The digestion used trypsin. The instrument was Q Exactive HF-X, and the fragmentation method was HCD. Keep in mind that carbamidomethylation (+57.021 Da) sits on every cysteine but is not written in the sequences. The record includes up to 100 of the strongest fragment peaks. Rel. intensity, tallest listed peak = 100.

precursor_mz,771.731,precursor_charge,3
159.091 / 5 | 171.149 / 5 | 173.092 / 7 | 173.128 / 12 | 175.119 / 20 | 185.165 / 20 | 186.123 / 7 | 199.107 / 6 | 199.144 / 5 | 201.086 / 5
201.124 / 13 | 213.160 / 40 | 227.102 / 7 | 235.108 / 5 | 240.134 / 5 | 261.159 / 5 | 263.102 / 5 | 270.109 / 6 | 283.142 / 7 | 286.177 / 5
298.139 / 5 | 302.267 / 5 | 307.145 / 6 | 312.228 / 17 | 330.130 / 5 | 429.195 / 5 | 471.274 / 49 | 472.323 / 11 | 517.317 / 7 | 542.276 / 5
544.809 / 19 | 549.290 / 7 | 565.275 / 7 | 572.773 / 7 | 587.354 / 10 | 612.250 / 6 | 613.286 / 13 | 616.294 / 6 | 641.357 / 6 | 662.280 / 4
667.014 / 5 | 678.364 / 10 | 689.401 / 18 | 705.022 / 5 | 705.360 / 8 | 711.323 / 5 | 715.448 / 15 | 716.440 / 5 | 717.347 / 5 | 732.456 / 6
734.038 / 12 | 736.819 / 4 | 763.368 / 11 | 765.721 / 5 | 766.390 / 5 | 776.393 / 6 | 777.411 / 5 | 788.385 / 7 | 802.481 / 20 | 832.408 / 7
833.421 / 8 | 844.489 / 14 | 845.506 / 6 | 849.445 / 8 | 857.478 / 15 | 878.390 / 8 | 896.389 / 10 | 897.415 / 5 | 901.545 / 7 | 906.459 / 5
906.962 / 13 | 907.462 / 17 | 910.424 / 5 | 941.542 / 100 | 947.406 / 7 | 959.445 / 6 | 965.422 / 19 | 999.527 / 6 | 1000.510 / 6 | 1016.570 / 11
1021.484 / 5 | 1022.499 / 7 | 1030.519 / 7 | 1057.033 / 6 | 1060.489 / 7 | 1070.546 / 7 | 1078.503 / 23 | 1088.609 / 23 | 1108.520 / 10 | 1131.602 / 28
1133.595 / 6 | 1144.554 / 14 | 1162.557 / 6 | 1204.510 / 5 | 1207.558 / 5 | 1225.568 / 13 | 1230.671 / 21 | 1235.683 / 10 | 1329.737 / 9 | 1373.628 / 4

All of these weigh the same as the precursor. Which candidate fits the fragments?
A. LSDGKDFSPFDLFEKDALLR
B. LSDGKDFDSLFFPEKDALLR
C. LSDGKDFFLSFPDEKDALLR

B, which is LSDGKDFDSLFFPEKDALLR. Matches among the b and y ions: 12 for A, 22 for B and 13 for C.

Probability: 99%
Labelled peaks:
  173.128 a2
  175.119 y1
  186.123 int. GK
  199.107 int. PE-CO
  201.124 b2
  227.102 int. PE
  235.108 int. DF-CO
  261.159 int. LF
  263.102 int. DF
  298.139 b3-H2O
  471.274 y8++
  472.323 y4
  544.809 y9++
  587.354 y5
  613.286 b11++
  616.294 b6
  705.022 y18+++
  705.360 y18+++ M+1
  715.448 y6
  734.038 y19+++
  763.368 b7
  765.721 precursor-H2O+++
  844.489 y7
  849.445 y14++
  878.390 b8
  906.962 y15++
  907.462 y15++ M+1
  941.542 y8
  947.406 b9-H2O
  965.422 b9
  999.527 y17++
  1057.033 y18++
  1060.489 b10-H2O
  1078.503 b10
  1088.609 y9
  1207.558 b11-H2O
  1225.568 b11
  1235.683 y10